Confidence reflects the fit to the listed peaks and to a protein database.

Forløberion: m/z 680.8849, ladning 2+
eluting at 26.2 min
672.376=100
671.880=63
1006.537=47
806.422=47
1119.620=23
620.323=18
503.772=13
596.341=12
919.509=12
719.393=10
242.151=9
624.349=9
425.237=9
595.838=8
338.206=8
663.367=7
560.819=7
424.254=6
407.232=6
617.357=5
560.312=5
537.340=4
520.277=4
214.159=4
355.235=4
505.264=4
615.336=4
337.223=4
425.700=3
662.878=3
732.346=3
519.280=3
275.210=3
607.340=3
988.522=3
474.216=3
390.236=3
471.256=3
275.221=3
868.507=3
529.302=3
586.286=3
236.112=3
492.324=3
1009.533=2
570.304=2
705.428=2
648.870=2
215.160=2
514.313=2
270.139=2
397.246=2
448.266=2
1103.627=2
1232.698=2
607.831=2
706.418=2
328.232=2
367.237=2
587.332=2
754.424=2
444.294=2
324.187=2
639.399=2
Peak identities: y2 +KK (275.21); y3 +D (390.24); y4 +E (519.28); y5 +T (620.32); y6 +V (719.39); y7 +S (806.42); y8 +L (919.51); y9 +S (1006.54); y9^2 (503.77); y10 +I (1119.62); y10^2 (560.31); y11 +L (1232.70); b2 +QL (242.15); b3 +I (355.24); b11^2 (607.83); y9-18 (988.52); b3-18 (337.22); b3-17 (338.21); b4-18 (424.25); b4-17 (425.24); b5-18 (537.34); prec-18^2 (671.88); prec-17^2 (672.38); internal TEDK (474.22)
Shortlist:
1. QLISLSVTEDKK [0.99]
Modifications: none
Molecular formula: C59H105N15O21
Mass error: -4.2 ppm
Share of listed intensity explained: 74%
Bond coverage: 11 of 11
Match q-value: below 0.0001
Source protein: Biopolymer transport protein ExbD (BB050_02063, A0A1G5KQ30)
Residues: 57-68
Neutral mass: 1359.755 Da
Residues the ladder does not order: none

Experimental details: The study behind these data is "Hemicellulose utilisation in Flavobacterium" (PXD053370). The analysed material came from Flavobacterium sp. F52. Enzyme used for proteolysis: trypsin. What were the spectra measured on? Orbitrap Fusion.